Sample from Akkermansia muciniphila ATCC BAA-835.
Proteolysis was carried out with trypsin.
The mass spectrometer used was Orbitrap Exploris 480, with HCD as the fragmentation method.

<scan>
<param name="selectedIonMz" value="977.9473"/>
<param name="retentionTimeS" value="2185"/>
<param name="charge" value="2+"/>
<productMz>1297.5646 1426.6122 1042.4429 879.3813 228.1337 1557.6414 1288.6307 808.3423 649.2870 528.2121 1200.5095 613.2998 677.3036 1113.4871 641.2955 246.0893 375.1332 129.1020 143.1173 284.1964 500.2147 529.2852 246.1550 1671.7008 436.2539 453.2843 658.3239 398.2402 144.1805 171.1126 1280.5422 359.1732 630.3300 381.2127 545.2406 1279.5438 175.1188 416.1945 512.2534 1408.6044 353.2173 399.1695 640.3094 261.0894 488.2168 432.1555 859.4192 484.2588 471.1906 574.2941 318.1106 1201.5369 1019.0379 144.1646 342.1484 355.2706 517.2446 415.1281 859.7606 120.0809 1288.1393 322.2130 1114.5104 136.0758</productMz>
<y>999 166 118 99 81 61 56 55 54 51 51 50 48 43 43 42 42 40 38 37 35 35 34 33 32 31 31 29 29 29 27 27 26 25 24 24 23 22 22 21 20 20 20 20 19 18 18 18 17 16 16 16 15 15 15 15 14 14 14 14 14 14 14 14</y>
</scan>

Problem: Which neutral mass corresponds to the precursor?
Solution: 1953.880 Da, calculated as (m/z − 1.00728) × 2.

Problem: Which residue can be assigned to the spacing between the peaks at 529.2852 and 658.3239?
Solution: The gap equals 129.0387 and corresponds to glutamate (E), which has a residue mass of 129.0426.

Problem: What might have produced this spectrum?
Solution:
1. GILNMEPSAYAMCQAEAR (0.99)

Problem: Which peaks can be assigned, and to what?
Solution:
136.0758,Y immonium
143.1173,a2
171.1126,b2
175.1188,y1
228.1337,int(LN)
246.0893,int(NM)
246.1550,y2
261.0894,int(ME)
284.1964,b3
359.1732,int(LNM)
375.1332,int(NME)
381.2127,b4-NH3
398.2402,b4
432.1555,int(CQAE)
488.2168,int(LNME)
512.2534,b5-NH3
529.2852,b5
574.2941,y5
630.3300,a6
640.3094,b6-H2O
641.2955,b6-NH3
649.2870,y12 2+
658.3239,b6
677.3036,y6
808.3423,y7
879.3813,y8
1042.4429,y9
1113.4871,y10
1200.5095,y11
1279.5438,y12-H2O
1280.5422,y12-NH3
1297.5646,y12
1408.6044,y13-H2O
1426.6122,y13
1557.6414,y14
1671.7008,y15

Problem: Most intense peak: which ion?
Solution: m/z 1297.5646 represents y12, namely the last 12 residues (PSAYAMCQAEAR), charge 1+.

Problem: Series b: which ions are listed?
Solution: b2, b3, b4, b5 and b6.